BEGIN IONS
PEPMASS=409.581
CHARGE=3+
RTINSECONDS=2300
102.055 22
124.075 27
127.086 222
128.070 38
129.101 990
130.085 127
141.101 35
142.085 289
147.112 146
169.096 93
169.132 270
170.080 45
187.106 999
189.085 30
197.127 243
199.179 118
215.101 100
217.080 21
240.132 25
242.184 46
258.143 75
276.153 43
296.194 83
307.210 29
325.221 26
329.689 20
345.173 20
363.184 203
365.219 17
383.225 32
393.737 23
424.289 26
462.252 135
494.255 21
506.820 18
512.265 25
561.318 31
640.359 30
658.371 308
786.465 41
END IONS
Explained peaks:
147.112 y1 +K
276.153 y2 +E
363.184 y3 +S
462.252 y4 +V
561.318 y5 +V
658.371 y6 +P
329.689 y6++
786.465 y7 +K
393.737 y7++
506.820 y9++ +LL
215.101 b2 +DV
129.101 y1-H2O
130.085 y1-NH3
258.143 y2-H2O
345.173 y3-H2O
640.359 y6-H2O
187.106 a2
169.132 internal PV-CO
189.085 internal SE-CO
197.127 internal PV
217.080 internal SE
242.184 internal LK
296.194 internal PVV
325.221 internal KPV
383.225 internal PVVS
424.289 internal KPVV
512.265 internal PVVSE
102.055 imm(E)
Best candidate: DVLLKPVVSEK - very high, 99%
Modified residues: none
Calculated monoisotopic mass: 1225.7282 Da
Share of listed intensity explained: 81%
Backbone bonds with an ion: 8 of 10
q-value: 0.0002
Source protein: Large ribosomal subunit protein uL23 (rplW, Q9L0D8)
Protein positions: 48-58
Species: Streptomyces coelicolor
Residues the ladder does not order: D1-V2

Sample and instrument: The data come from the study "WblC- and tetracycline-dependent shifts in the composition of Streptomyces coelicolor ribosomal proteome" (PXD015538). The sample was obtained from Streptomyces coelicolor A3(2). YEME cultures treated with 0.25 µg/ml tetracycline for 2 h; 70S ribosomes purified by sucrose gradient, urea denatured, reduced, alkylated, trypsin digested, C18 cleaned; nanoLC C18 100 min gradient, Q Exactive HCD, label-free quantification in MaxQuant. Conditions of this sample: strain: A3(2); material: 70S ribosome fraction; genotype: wild type; treatment: untreated. Digestion protease: trypsin. Note that the data were acquired on Q Exactive with HCD fragmentation.